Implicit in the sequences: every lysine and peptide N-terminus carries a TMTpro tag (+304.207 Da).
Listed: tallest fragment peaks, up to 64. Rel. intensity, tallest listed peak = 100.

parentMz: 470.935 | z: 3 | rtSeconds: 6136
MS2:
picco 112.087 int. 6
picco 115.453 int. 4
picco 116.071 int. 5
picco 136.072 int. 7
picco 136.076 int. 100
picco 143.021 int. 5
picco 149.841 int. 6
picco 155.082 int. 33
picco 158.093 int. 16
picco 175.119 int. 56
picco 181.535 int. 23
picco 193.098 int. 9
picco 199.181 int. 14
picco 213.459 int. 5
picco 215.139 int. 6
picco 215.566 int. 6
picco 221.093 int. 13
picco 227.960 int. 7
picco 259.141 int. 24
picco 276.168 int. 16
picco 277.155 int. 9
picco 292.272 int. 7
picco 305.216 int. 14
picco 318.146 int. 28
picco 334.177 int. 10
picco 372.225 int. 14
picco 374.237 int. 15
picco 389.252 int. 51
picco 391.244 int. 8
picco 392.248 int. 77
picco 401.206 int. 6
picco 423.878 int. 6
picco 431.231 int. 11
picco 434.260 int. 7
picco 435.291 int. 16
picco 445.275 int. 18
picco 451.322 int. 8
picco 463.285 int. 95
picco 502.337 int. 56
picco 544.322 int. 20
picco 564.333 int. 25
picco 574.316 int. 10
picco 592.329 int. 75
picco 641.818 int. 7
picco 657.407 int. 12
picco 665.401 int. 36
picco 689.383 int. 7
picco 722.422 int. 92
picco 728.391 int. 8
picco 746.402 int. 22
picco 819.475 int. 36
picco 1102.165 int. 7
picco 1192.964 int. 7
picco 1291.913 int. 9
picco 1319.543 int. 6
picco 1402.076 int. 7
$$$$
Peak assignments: imm. R-NH3 (112.087), imm. Y (136.076), int(PG) (155.082), y1-NH3 (158.093), y1 (175.119), int(GY-CO) (193.098), int(LT) (215.139), int(GY) (221.093), y2-NH3 (259.141), y2 (276.168), int(YL) (277.155), cleaved tag (305.216), int(PGY) (318.146), int(GYL) (334.177), y3-NH3 (372.225), y3 (389.252), b1 (392.248), int(PGYL) (431.231), a2 (435.291), b2-H2O (445.275), b2 (463.285), y4 (502.337), a3 (564.333), b3-H2O (574.316), b3 (592.329), y5 (665.401), b4 (689.383), y6 (722.422), b5-H2O (728.391), b5 (746.402), y7 (819.475)
Suggested sequence: SAEPGYLLTR 99%
Modifications: only the fixed ones; Elemental formula: C57[13C]7H104N14[15N]2O19; Calculated mass: 1409.7839 Da; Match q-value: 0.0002; Protein match: MKIAA1400 protein (Pcdh10, Q80TE2); Protein positions: 651-660; Order not shown by the fragments: none

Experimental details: Taxonomy: Mus musculus. Protein digestion was performed with trypsin. Spectra were acquired on Orbitrap Fusion.